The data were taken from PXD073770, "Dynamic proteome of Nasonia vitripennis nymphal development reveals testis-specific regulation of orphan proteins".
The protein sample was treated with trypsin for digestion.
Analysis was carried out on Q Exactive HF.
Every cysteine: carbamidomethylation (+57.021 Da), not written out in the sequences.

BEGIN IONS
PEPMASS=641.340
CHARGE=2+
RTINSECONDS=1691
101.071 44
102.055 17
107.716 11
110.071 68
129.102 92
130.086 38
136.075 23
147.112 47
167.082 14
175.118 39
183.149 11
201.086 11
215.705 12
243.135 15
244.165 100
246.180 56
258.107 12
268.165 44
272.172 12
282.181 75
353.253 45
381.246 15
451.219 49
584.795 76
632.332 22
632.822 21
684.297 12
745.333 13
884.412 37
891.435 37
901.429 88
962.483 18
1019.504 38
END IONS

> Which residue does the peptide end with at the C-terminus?
Arginine, symbol R.

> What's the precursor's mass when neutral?
Computed: 1280.665 Da. Method: (m/z − 1.00728) × 2.

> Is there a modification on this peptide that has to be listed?
No, nothing to report.

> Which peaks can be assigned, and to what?
175.12: y1+ +R
272.17: y2+ +P
901.43: y7+
451.22: y7++
584.80: y10++ +PAV
282.18: b3+ +LPA
381.25: b4+ +V
884.41: y7-NH3+
183.15: a2+
353.25: a4+
632.33: precursor-H2O++
632.82: precursor-NH3++
268.17: int(PAV)
102.06: imm(E)

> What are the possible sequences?
LPAVPSECRPR (0.99)